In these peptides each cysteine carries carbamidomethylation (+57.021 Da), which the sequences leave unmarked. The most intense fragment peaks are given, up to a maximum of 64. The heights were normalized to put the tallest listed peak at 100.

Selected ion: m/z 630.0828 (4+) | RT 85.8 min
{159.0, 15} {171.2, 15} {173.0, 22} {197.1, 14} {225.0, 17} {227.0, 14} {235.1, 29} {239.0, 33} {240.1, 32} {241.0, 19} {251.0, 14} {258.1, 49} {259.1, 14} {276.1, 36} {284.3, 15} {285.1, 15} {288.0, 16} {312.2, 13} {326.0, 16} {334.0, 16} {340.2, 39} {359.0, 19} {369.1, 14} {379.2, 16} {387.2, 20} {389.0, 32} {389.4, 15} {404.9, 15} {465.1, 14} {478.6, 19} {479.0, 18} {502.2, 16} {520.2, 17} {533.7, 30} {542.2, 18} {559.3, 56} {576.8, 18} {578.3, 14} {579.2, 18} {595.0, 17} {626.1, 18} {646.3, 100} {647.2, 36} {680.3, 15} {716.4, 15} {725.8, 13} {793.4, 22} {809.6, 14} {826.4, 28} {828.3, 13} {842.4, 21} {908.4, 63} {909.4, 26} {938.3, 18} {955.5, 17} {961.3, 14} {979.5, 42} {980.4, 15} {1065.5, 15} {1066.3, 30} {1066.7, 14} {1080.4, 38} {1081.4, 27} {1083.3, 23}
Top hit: QKPELTEEQLAAVTADFSGLLEK
Conf.: 0.99
Modifications: none
Elemental formula: C111H181N27O39
Precursor error: +0.4 ppm
Cleavages seen: 12 of 22
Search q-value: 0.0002
Neutral mass: 2516.302 Da
Order not fixed by the main ion series: Q1-L5, T6-E7, Q9-V13, E22-K23
Fragment ions: 258.1: y2-H2O, 276.1: y2, 326.0: a3, 389.0: y3, 502.2: y4, 542.2: b9(2+) or y5-NH3, 559.3: y5, 578.3: b5-H2O, 579.2: b5-NH3, 646.3: y6, 647.2: y6 iso1, 680.3: b6-NH3, 793.4: y7, 826.4: b7, 908.4: y8, 909.4: y8 iso1, 938.3: b8-NH3, 955.5: b8, 961.3: y18(2+), 979.5: y9, 980.4: y9 iso1, 1065.5: b9-H2O or b20(2+), 1080.4: y10, 1081.4: y10 iso1

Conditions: Enzyme: trypsin. Frag. method: HCD. MS2 resolution: low (0.5 m/z tolerance).